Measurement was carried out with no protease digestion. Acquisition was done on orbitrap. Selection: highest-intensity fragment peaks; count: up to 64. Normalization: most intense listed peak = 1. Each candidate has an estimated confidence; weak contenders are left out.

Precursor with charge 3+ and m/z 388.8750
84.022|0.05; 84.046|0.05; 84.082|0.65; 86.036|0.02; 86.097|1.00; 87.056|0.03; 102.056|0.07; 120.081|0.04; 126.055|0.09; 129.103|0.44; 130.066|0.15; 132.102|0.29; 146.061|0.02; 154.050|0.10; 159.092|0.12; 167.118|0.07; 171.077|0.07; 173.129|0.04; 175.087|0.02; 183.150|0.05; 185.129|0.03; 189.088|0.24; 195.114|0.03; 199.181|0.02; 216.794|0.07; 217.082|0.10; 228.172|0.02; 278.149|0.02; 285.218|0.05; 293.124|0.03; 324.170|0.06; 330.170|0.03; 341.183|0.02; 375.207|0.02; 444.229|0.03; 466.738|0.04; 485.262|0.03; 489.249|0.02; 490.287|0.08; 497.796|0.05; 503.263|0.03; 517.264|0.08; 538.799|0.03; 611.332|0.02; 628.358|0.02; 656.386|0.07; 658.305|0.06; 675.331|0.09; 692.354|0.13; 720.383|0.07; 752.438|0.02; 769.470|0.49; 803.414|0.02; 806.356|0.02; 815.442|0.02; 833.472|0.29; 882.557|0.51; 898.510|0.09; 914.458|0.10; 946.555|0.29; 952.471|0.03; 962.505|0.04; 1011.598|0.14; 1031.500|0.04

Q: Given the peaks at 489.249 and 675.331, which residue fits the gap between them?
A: For a gap of 186.082, the match is tryptophan (W), with residue mass 186.079.

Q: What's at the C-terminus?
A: That is leucine or isoleucine (L/I).

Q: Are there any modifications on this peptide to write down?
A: Yes: oxidation on M3.

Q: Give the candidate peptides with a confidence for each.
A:
1) KVM(ox)NWKETL 99%

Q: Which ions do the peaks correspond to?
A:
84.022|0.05 n/a; 84.046|0.05 imm(E-H2O); 84.082|0.65 imm(K-NH3); 86.036|0.02 n/a; 86.097|1.00 imm(L/I); 87.056|0.03 imm(N); 102.056|0.07 imm(E); 120.081|0.04 n/a; 126.055|0.09 n/a; 129.103|0.44 n/a; 130.066|0.15 n/a; 132.102|0.29 y1; 146.061|0.02 n/a; 154.050|0.10 n/a; 159.092|0.12 imm(W); 167.118|0.07 n/a; 171.077|0.07 n/a; 173.129|0.04 n/a; 175.087|0.02 n/a; 183.150|0.05 n/a; 185.129|0.03 n/a; 189.088|0.24 n/a; 195.114|0.03 n/a; 199.181|0.02 n/a; 216.794|0.07 n/a; 217.082|0.10 n/a; 228.172|0.02 b2; 278.149|0.02 n/a; 285.218|0.05 n/a; 293.124|0.03 n/a; 324.170|0.06 n/a; 330.170|0.03 y5-NH3²⁺; 341.183|0.02 n/a; 375.207|0.02 b3; 444.229|0.03 int. WKE; 466.738|0.04 b7²⁺; 485.262|0.03 n/a; 489.249|0.02 b4; 490.287|0.08 y4; 497.796|0.05 n/a; 503.263|0.03 n/a; 517.264|0.08 b8²⁺; 538.799|0.03 n/a; 611.332|0.02 b5-CH4SO; 628.358|0.02 n/a; 656.386|0.07 n/a; 658.305|0.06 b5-NH3; 675.331|0.09 b5; 692.354|0.13 n/a; 720.383|0.07 n/a; 752.438|0.02 n/a; 769.470|0.49 n/a; 803.414|0.02 n/a; 806.356|0.02 n/a; 815.442|0.02 n/a; 833.472|0.29 n/a; 882.557|0.51 n/a; 898.510|0.09 n/a; 914.458|0.10 b7-H2O; 946.555|0.29 n/a; 952.471|0.03 n/a; 962.505|0.04 n/a; 1011.598|0.14 n/a; 1031.500|0.04 n/a

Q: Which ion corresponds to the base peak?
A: m/z: 86.097 | Ion: imm(L/I) | Description: the immonium ion of leucine or isoleucine

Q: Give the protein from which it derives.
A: Serine/threonine-protein kinase 38 (STK38, Q15208), residues 333 to 341; number of other genes with the same peptide: 1.